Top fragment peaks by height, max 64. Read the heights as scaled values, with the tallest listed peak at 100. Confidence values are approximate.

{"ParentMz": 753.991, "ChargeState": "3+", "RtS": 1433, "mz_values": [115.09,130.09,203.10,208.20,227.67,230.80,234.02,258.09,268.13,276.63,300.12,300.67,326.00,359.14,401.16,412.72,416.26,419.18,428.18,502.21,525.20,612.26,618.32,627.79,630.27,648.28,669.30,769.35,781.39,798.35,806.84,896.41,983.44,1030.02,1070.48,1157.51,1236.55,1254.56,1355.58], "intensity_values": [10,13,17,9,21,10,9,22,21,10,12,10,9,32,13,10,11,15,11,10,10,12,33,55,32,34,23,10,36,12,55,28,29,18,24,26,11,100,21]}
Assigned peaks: y3 +LQR 416.26, y5 +SD 618.32, y6 +Y 781.39, y7 +D 896.41, y8 +S 983.44, y9 +S 1070.48, y10 +S 1157.51, y11 +P 1254.56, y11++ 627.79, y12 +T 1355.58, y14++ +PC(cam) 806.84, b2 +TT 203.10, b4 +SE 419.18, b6 +TQ 648.28, y11-H2O 1236.55, y12-H2O++ 669.30, y14-NH3++ 798.35, b4-H2O 401.16, b5-H2O 502.21, b6-H2O 630.27, PC(cam) internal 258.09, PC(cam)T internal 359.14
Assignment: TTSETQPC(cam)TPSSSDYSDLQR - 99%
Modified residues: carbamidomethylation on C8
Formula: C90H142N26O40S
Calculated monoisotopic mass: 2258.9597 Da
Explained intensity: 76%
Bond coverage: 12 of 19
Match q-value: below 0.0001
Organism: Homo sapiens
Precursor neutral mass: 2258.951 Da
Peptide ends: one end was not made by the enzyme
Residues the ladder does not order: S3-E4, T5-Q6, P7-C8, S16-D17, L18-R20

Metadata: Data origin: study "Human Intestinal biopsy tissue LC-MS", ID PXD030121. The sample originates from Homo sapiens. Experimental condition: material: colon biopsy tissue; clinical group: severe ulcerative colitis; treatment: none (no infliximab history). Protease for the digest: trypsin. Setup: Orbitrap Exploris 480, HCD.